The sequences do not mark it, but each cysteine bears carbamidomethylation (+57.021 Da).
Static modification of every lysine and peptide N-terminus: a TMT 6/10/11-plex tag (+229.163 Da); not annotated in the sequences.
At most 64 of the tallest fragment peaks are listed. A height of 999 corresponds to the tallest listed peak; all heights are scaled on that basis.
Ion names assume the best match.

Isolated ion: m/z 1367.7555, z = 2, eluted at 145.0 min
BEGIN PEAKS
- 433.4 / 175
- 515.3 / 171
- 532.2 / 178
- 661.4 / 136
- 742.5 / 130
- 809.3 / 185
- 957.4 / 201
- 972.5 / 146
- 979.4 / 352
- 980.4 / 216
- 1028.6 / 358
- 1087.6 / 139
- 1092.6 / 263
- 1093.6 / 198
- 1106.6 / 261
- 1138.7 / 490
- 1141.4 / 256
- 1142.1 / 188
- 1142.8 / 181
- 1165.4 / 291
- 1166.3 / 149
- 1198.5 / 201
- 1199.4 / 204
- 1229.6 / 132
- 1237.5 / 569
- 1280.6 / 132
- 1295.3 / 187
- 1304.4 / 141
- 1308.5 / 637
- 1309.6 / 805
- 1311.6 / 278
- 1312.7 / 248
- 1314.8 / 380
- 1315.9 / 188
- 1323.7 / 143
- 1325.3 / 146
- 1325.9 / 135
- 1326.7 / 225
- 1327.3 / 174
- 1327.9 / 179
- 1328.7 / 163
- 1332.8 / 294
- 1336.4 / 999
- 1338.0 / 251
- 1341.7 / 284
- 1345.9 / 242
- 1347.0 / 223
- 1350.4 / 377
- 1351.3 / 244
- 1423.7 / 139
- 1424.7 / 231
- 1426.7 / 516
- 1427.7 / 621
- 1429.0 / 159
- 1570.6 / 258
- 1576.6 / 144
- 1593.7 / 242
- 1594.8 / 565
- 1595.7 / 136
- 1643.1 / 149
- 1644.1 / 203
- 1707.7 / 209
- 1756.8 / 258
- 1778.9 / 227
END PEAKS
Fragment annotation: 433.4 = y2, 532.2 = y3, 661.4 = y4, 979.4 = y7, 1092.6 = y8, 1308.5 = y10, 1423.7 = y11, 1593.7 = y13, 515.3 = b3, 742.5 = b6, 957.4 = b8, 1028.6 = b9, 1141.4 = b10, 1198.5 = b11, 1311.6 = b12, 1426.7 = b13, 1576.6 = y13-17, 980.4 = y7 iso1, 1093.6 = y8 iso1, 1312.7 = b12 iso1
Suggested sequence: LATLGGSQALGLDSEIGNFEVGK
Assignment confidence: secure, 99%
Calculated mass: 2733.4955 Da; Share of listed intensity explained: 30%; Bond coverage: 13 of 22; From protein: Guanine deaminase (Gda, Q9R111); Protein positions: 371-393; Order not shown by the fragments: L1-T3, L4-G6, S7-Q8, S14-E15, G17-F19, G22-K23

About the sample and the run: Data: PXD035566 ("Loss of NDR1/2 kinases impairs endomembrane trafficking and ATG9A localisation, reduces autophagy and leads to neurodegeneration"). Sample: Mus musculus. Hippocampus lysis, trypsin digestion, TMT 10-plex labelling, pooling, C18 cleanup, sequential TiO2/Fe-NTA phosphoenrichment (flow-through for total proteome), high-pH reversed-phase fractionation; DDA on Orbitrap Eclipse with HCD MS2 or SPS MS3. Conditions of this sample: strain: C57BL/6J background; material: hippocampus; time: postnatal day 20; extract: total proteome (phospho-enrichment flow-through), high-pH reversed-phase fraction; tmt mix: 5 control and 5 Ndr1/2 double knockout hippocampi; fraction: high-pH fraction 4. Proteins were subjected to digestion with trypsin. Acquisition details: instrument Orbitrap Eclipse, fragmentation CID. The fragment scans are low resolution (about ±0.5 m/z).